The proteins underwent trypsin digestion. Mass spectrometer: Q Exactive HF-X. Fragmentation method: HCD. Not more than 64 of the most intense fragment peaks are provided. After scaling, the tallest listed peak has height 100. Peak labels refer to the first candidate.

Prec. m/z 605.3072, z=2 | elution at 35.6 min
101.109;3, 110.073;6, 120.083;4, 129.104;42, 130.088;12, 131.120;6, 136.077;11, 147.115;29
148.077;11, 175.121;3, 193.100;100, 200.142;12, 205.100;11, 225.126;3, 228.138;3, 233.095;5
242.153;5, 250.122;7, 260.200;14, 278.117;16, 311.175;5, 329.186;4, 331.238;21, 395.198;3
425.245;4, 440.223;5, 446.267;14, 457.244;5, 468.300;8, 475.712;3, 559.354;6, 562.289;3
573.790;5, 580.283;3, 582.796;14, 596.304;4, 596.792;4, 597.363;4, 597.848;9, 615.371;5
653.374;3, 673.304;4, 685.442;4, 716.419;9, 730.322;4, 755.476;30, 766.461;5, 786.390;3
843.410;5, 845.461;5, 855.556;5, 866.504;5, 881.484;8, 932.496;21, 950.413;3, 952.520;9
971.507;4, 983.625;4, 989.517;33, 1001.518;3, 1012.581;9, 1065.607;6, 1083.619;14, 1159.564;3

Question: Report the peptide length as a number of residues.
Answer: The peptide has 10 residues.

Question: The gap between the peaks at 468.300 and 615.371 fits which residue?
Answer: Gap: 147.071 | Match: phenylalanine (F) | Residue mass: 147.068

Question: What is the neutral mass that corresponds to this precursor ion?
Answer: The m/z less the proton mass (1.00728), all multiplied by 2, is 1208.600 Da.

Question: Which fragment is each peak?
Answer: 147.115: y1 +K, 260.200: y2 +L, 331.238: y3 +A, 468.300: y4 +H, 615.371: y5 +F, 716.419: y6 +T, 845.461: y7 +E, 932.496: y8 +S, 989.517: y9 +G, 278.117: b2 +[Carbamidomethyl]-YG, 950.413: b8, 475.712: b8²⁺, 129.104: y1-H2O, 130.088: y1-NH3, 971.507: y9-H2O, 193.100: a1, 250.122: a2, 596.304: precursor-H2O²⁺, 596.792: precursor-NH3²⁺, 101.109: immonium K, 110.073: immonium H, 120.083: immonium F, 136.077: immonium Y

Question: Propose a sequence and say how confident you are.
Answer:
- [Carbamidomethyl]-YGSETFHALK, 0.85

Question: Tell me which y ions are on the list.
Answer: y1, y2, y3, y4, y5, y6, y7, y8 and y9.

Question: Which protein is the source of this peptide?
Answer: Enolase (eno, A0AB35G0D6, Leuconostoc gelidum), residues 182 to 191 (other genes whose proteins hold it: 1).